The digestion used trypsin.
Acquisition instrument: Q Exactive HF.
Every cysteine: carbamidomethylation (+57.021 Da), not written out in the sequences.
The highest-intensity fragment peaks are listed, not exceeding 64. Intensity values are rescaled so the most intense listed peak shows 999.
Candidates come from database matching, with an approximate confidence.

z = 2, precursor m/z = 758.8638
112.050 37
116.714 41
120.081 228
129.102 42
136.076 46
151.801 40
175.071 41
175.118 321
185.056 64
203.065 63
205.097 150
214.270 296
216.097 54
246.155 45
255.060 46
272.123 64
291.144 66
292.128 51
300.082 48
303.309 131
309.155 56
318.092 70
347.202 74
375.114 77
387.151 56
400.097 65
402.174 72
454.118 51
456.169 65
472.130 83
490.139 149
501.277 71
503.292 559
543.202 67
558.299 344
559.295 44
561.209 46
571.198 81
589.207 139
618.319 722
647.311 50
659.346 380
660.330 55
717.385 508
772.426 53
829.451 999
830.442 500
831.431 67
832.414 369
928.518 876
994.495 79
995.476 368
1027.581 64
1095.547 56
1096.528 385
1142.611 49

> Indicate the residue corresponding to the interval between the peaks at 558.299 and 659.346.
The spacing of 101.047 matches threonine (T), whose residue mass is 101.048.

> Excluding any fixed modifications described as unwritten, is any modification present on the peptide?
Yes, the peptide has deamidation on N3 and deamidation on N5.

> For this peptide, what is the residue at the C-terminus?
The residue is arginine (R).

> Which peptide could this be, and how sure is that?
DSN(+0.98)GN(+0.98)VVGLTGPTQR
Probability: 0.99

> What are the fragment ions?
- 175.118: y(1) +R
- 501.277: y(4) +PTQ
- 558.299: y(5) +G
- 659.346: y(6) +T
- 772.426: y(7) +L
- 829.451: y(8) +G
- 928.518: y(9) +V
- 1027.581: y(10) +V
- 1142.611: y(11) +N(+0.98)
- 203.065: b(2) +DS
- 318.092: b(3) +N(+0.98)
- 375.114: b(4) +G
- 490.139: b(5) +N(+0.98)
- 589.207: b(6) +V
- 185.056: b(2)-H2O
- 300.082: b(3)-H2O
- 472.130: b(5)-H2O
- 571.198: b(6)-H2O
- 175.071: a(2)
- 561.209: a(6)
- 272.123: int. GN(+0.98)V
- 387.151: int. N(+0.98)GN(+0.98)V

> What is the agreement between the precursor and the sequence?
That is an error of -2.3 ppm, since the calculated m/z is 758.8655.

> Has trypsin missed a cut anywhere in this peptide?
No, none.

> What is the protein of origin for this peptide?
Uncharacterized protein (AWC38_SpisGene4292, A0A2B4SPA7), residues 331 to 345.

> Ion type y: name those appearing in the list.
y1, y4, y5, y6, y7, y8, y9, y10 and y11.